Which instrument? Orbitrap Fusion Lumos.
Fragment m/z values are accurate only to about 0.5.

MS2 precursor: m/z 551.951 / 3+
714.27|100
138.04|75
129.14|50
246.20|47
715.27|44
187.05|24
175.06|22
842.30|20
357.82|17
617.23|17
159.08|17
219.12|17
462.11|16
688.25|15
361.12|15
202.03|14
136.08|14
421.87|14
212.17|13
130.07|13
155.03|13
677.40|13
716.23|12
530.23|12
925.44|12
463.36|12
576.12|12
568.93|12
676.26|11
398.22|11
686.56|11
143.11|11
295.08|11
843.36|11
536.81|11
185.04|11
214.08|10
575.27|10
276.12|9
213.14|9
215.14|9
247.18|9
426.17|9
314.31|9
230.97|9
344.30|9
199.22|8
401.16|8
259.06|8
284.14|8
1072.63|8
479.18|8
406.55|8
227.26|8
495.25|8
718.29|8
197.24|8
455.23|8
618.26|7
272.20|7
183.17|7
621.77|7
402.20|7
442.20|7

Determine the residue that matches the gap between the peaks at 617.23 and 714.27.
The residue matching the gap of 97.04 is proline (P), residue mass 97.05.

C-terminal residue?
Arginine (R).

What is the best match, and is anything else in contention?
AM(ox)EGIFM(ox)KPSELLR (99%)

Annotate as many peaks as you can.
* 175.06 = y1
* 401.16 = y3
* 530.23 = y4
* 617.23 = y5
* 714.27 = y6
* 357.82 = y6++
* 842.30 = y7
* 421.87 = y7++
* 495.25 = y8++
* 568.93 = y9++
* 718.29 = y12++
* 479.18 = y12+++
* 219.12 = b2
* 406.55 = b7++
* 715.27 = y6 isotope
* 843.36 = y7 isotope

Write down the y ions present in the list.
y1, y3, y4, y5, y6, y7, y8, y9 and y12.

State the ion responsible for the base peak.
Peak at m/z 714.27, assigned y6: the last 6 residues (PSELLR), charge 1+.

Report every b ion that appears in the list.
b2 and b7.

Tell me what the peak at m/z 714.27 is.
Identity of m/z 714.27: y6 - the last 6 residues (PSELLR), charge 1+.